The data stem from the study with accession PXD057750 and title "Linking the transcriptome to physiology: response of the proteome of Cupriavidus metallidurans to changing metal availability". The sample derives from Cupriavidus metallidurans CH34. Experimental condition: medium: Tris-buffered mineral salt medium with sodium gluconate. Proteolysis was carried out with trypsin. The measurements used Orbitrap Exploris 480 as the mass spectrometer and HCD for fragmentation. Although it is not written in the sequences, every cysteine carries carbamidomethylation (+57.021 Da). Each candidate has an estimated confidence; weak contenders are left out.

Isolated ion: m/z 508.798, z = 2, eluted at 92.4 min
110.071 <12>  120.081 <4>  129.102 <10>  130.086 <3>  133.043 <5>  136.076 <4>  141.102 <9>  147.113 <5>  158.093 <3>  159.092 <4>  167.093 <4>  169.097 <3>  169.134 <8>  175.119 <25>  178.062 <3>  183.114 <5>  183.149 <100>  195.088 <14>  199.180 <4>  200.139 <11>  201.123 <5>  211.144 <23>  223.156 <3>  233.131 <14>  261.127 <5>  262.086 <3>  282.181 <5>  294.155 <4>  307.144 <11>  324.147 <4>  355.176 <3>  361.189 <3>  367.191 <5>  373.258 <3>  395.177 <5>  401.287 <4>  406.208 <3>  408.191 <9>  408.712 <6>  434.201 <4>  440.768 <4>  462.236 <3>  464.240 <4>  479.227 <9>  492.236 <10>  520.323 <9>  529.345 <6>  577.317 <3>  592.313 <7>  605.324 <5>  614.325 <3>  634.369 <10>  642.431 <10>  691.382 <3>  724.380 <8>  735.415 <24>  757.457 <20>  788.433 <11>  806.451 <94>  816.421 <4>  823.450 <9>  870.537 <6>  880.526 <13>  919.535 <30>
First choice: PIATNFVVR, 99%
Modified residues: none
Chemical formula: C47H77N13O12
Monoisotopic mass: 1015.5815 Da
Bonds covered: 7 of 8
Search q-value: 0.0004
Fragment matches:
ion	m/z
Imm-F	120.081
y1-NH3	158.093
y1	175.119
a2	183.149
b2	211.144
b3	282.181
internal NFV	361.189
y3	373.258
internal ATNF	434.201
internal TNFV	462.236
y4	520.323
y5	634.369
y6	735.415
y7-H2O	788.433
y7	806.451
y8	919.535